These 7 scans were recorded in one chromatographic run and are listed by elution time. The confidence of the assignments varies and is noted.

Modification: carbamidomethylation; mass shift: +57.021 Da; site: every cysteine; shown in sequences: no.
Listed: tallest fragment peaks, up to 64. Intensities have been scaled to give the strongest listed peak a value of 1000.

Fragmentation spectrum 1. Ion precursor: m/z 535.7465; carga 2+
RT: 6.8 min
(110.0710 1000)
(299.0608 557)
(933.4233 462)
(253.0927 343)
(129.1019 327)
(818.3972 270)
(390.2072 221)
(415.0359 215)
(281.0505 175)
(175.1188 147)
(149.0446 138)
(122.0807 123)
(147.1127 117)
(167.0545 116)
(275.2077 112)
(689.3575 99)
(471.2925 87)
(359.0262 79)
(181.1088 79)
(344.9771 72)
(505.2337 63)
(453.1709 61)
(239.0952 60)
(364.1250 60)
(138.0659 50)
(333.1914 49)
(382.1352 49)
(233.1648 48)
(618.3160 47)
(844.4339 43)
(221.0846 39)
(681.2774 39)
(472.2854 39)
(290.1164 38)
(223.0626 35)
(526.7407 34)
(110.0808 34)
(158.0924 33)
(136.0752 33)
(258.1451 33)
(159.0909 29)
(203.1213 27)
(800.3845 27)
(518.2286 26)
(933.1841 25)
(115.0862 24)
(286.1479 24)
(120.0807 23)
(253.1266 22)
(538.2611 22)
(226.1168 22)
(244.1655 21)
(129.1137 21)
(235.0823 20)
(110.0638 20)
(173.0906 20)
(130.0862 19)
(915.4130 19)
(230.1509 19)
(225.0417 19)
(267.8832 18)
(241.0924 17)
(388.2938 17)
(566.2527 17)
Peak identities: {"175.1188": "y1", "390.2072": "y3", "505.2337": "y4", "618.3160": "y5", "689.3575": "y6", "818.3972": "y7", "933.4233": "y8", "253.0927": "b2", "382.1352": "b3", "453.1709": "b4", "566.2527": "b5", "681.2774": "b6", "158.0924": "y1-NH3", "286.1479": "y2-NH3", "800.3845": "y7-H2O", "915.4130": "y8-H2O", "235.0823": "b2-H2O", "364.1250": "b3-H2O", "538.2611": "a5", "526.7407": "p-H2O^2", "110.0710": "H immonium", "129.1137": "R immonium"}
Assignment: HDEALDSQR
Estimated confidence: 99%
Alternative assignments: -

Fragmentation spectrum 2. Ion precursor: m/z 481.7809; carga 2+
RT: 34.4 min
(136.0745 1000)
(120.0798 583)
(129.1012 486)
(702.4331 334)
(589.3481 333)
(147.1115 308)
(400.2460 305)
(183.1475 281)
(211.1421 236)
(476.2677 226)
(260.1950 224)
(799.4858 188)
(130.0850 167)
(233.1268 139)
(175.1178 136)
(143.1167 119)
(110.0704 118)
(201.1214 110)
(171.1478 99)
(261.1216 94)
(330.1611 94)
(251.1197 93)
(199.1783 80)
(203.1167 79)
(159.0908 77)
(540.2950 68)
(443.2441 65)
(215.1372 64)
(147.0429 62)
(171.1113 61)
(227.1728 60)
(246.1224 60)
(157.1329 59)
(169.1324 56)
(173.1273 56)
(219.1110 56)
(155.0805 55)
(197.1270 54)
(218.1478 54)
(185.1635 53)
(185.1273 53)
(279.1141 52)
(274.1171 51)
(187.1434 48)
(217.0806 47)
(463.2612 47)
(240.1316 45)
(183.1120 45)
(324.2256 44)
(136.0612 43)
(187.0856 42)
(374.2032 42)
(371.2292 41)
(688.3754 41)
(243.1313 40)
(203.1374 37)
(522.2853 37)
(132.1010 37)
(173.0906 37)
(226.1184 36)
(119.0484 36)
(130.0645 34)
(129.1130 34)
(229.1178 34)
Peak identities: {"147.1115": "y1", "260.1950": "y2", "476.2677": "y4", "589.3481": "y5", "702.4331": "y6", "799.4858": "y7", "400.2460": "y7^2", "261.1216": "b2", "374.2032": "b3", "129.1012": "y1-H2O", "130.0850": "y1-NH3", "371.2292": "y3-H2O", "233.1268": "a2", "173.1273": "int. IS-CO", "183.1120": "int. IS-H2O", "183.1475": "int. PL-CO", "199.1783": "int. LI-CO", "201.1214": "int. IS", "211.1421": "int. PL", "215.1372": "int. EL-CO", "217.0806": "int. SE", "227.1728": "int. LI", "243.1313": "int. EL", "324.2256": "int. PLI", "330.1611": "int. ISE", "443.2441": "int. LISE", "540.2950": "int. PLISE", "136.0745": "Y immonium"}
Assignment: YPLISELK
Estimated confidence: 50%
Alternative assignments: YPLLSELK, 50%
Mass alone cannot separate the I and L versions.

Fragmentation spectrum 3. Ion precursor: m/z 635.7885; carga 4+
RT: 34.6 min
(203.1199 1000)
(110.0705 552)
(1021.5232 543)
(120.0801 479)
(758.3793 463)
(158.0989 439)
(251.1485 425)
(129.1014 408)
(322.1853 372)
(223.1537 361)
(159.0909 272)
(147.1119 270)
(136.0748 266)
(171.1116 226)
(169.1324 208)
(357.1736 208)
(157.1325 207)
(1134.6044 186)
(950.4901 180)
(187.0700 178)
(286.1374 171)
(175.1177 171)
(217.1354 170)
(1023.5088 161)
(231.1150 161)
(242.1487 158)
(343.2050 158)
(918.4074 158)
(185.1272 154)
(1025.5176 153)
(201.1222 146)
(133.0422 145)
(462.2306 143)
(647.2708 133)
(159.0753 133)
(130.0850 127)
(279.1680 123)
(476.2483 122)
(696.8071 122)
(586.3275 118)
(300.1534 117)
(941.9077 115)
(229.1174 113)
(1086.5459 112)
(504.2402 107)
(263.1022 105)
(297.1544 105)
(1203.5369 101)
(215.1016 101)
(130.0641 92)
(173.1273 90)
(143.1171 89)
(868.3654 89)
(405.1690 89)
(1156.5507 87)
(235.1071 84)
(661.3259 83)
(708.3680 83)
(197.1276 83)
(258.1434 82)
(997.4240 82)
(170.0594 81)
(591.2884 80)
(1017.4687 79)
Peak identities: {"147.1119": "y1", "462.2306": "y3", "661.3259": "y5", "758.3793": "y6", "918.4074": "y7", "1017.4687": "y8", "1203.5369": "y10", "868.3654": "y14^2", "941.9077": "y15^2", "231.1150": "b2", "129.1014": "y1-H2O", "130.0850": "y1-NH3", "258.1434": "y2-H2O", "997.4240": "y16-NH3^2", "203.1199": "a2", "286.1374": "int. VDA", "297.1544": "int. PAQ", "300.1534": "int. DAL", "110.0705": "H immonium", "120.0801": "F immonium", "133.0422": "C(cam) immonium", "159.0909": "W immonium"}
Assignment: MVDALQFHEEHGEVCPAQWEK
Estimated confidence: 99%
Alternative assignments: -
Likely also present: HLAEITGIDFR, charge 2, m/z 636.34; its peaks: y1 175.1177, b2 251.1485, b3 322.1853, b9 950.4901, y9 1021.5232, y10 1134.6044

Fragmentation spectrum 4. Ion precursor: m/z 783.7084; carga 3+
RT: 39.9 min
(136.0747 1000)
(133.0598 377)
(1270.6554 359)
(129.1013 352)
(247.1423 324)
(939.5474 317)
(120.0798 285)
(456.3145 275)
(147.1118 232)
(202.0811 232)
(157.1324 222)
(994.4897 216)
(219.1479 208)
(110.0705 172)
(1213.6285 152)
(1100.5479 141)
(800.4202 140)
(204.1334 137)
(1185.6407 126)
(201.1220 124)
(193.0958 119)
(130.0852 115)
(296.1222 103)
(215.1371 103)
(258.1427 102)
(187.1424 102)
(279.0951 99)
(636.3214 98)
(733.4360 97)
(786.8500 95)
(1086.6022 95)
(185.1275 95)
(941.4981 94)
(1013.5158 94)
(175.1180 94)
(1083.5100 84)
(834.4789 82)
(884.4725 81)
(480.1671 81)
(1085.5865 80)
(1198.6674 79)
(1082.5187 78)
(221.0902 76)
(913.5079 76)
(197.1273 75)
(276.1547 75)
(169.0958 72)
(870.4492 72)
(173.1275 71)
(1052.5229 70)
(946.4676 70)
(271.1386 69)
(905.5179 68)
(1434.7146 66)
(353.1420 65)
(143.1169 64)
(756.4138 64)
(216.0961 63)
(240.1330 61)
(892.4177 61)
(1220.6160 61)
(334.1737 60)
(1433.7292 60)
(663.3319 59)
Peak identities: {"147.1118": "y1", "276.1547": "y2", "636.3214": "y10^2", "1434.7146": "y11", "892.4177": "y14^2", "185.1275": "b2", "129.1013": "y1-H2O", "130.0852": "y1-NH3", "258.1427": "y2-H2O", "157.1324": "a2", "110.0705": "H immonium", "120.0798": "F immonium", "136.0747": "Y immonium"}
Assignment: AIEDHFDSYPELERELEEK
Estimated confidence: 90%
Alternative assignments: -

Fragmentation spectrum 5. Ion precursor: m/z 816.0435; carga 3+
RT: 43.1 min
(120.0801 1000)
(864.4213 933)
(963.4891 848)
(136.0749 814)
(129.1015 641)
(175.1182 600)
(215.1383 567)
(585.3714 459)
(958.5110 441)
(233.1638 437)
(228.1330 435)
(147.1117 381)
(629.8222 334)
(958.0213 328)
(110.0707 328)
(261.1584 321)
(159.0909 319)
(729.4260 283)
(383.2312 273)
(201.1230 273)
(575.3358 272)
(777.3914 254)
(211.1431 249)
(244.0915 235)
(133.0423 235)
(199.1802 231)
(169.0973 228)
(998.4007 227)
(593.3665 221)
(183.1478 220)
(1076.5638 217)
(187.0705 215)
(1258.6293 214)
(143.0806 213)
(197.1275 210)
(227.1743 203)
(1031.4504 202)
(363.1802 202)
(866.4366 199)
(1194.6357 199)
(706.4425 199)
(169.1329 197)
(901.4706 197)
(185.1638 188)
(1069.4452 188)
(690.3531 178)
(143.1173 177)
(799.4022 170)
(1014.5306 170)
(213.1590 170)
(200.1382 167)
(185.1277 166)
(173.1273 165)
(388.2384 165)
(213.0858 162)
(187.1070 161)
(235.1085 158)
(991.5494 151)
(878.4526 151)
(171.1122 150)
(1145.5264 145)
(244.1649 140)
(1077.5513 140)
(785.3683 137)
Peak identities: {"175.1182": "y1", "363.1802": "y3", "575.3358": "y5", "690.3531": "y6", "777.3914": "y7", "864.4213": "y8", "963.4891": "y9", "1076.5638": "y10", "143.0806": "b2", "120.0801": "F immonium", "136.0749": "Y immonium"}
Assignment: AAASESFGYNEDQIVSSDVIGMR
Estimated confidence: 90%
Alternative assignments: -

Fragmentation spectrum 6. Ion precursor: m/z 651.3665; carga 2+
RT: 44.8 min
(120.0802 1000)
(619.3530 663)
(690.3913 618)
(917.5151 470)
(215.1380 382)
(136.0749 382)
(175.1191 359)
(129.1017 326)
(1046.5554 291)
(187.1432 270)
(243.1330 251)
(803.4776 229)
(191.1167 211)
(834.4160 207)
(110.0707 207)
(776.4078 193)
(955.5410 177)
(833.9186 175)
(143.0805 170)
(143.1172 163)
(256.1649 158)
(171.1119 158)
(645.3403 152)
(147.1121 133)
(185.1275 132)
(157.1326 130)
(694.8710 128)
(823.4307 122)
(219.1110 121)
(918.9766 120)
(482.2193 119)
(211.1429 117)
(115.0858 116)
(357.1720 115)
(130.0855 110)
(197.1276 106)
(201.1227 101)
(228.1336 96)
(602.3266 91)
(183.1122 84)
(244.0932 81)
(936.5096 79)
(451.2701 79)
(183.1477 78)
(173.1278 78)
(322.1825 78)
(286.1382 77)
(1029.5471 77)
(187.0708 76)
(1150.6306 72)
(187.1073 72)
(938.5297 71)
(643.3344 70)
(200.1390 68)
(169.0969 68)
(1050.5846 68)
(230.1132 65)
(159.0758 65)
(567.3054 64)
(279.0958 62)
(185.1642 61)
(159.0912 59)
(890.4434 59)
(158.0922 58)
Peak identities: {"175.1191": "y1", "322.1825": "y2", "619.3530": "y5", "690.3913": "y6", "803.4776": "y7", "917.5151": "y8", "1046.5554": "y9", "143.0805": "b2", "256.1649": "b3", "158.0922": "y1-NH3", "602.3266": "y5-NH3", "482.2193": "b5-NH3", "115.0858": "a2", "157.1326": "int. AL-CO", "169.0969": "int. AP", "173.1278": "int. SI-CO", "183.1122": "int. SI-H2O", "185.1275": "int. AL", "200.1390": "int. NL-CO", "201.1227": "int. SI", "215.1380": "int. LE-CO", "228.1336": "int. NL", "243.1330": "int. LE", "244.0932": "int. EN", "357.1720": "int. LEN", "120.0802": "F immonium"}
Assignment: AALENLAPSIFR
Estimated confidence: 99%
Alternative assignments: -

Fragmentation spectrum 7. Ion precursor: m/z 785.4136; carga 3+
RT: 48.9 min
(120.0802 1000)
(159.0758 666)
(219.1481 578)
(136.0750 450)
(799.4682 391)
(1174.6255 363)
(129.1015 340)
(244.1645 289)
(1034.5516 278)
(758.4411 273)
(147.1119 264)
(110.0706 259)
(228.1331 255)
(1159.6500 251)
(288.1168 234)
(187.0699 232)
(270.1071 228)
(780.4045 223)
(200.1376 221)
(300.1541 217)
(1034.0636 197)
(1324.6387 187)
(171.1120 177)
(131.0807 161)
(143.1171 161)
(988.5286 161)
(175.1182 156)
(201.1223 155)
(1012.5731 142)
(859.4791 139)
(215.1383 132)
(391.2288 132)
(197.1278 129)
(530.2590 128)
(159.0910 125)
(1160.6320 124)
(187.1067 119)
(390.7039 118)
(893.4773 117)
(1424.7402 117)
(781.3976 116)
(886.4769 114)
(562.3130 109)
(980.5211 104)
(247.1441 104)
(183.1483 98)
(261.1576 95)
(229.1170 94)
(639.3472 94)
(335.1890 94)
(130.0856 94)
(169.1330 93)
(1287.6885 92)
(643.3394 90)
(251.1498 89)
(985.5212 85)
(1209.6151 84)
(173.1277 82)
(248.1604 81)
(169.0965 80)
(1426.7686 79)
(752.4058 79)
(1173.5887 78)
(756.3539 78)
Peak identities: {"147.1119": "y1", "248.1604": "y2", "335.1890": "y3", "562.3130": "y5", "758.4411": "y7", "859.4791": "y8", "988.5286": "y9", "1174.6255": "y11", "1287.6885": "y12", "1424.7402": "y13", "985.5212": "y18^2", "1034.0636": "y19^2", "159.0758": "b2", "288.1168": "b3", "129.1015": "y1-H2O", "130.0856": "y1-NH3", "159.0910": "y3-H2O^2", "270.1071": "b3-H2O", "131.0807": "a2", "530.2590": "int. PGDLF", "643.3394": "int. PGDLFL", "110.0706": "H immonium", "120.0802": "F immonium"}
Assignment: TGEPGDLFLHISVETPVNLSTK
Estimated confidence: 99%
Alternative assignments: -

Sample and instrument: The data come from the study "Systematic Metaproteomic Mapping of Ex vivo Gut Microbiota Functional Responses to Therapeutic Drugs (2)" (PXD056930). The study tests how 312 therapeutic compounds affect the metaproteomes of six ex vivo cultured human gut microbiota, looking at functional redundancy and antimicrobial resistance proteins. This deposit holds two label-free runs from the drug-screen plates. Conditions of this sample: organism: human gut metagenome; material: feces (ex vivo cultured gut microbiota). Protease for the digest: trypsin. Fragmentation by HCD; spectra measured on Orbitrap Exploris 480.